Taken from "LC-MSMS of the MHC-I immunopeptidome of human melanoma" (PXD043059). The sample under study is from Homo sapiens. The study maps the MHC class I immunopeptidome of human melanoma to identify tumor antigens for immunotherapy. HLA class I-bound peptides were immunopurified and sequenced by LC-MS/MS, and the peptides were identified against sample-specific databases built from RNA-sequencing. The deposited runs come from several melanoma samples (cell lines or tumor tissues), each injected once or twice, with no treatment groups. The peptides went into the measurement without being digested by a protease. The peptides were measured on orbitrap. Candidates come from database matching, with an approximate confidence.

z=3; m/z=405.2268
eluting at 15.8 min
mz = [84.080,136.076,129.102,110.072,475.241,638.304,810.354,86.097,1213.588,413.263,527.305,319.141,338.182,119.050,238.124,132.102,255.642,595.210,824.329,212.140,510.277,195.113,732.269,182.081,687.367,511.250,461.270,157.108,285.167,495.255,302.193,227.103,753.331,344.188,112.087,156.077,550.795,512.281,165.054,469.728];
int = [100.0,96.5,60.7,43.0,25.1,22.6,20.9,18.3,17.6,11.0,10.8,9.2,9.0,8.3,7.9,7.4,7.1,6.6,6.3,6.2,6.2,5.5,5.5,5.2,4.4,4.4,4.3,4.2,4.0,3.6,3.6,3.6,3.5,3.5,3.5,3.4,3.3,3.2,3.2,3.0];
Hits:
1) RQKNPENSKL, 0.90
Modified residues: none
Formula: C50H88N18O17
Mass error: +0.9 ppm
Matched intensity: 31%
Protein: Protein NPAT (NPAT, Q14207)
Position in protein: 1177-1186
Observed mass: 1212.659 Da
Stretches of unproven order: R1-Q2, P5-E6, N7-K9
Ion assignments:
132.102	y1
461.270	y4
687.367	y6
344.188	y6^2
285.167	b2
413.263	b3
527.305	b4
510.277	b4-NH3
255.642	b4-NH3^2
84.080	imm K-NH3
86.097	imm L/I
112.087	imm R-NH3
Probably co-isolated: KM(+15.99)KGDYHRY/3 at m/z 405.20, with y1 182.081, y2 338.182, y3 475.241, y4 638.304, y5 753.331, y6 810.354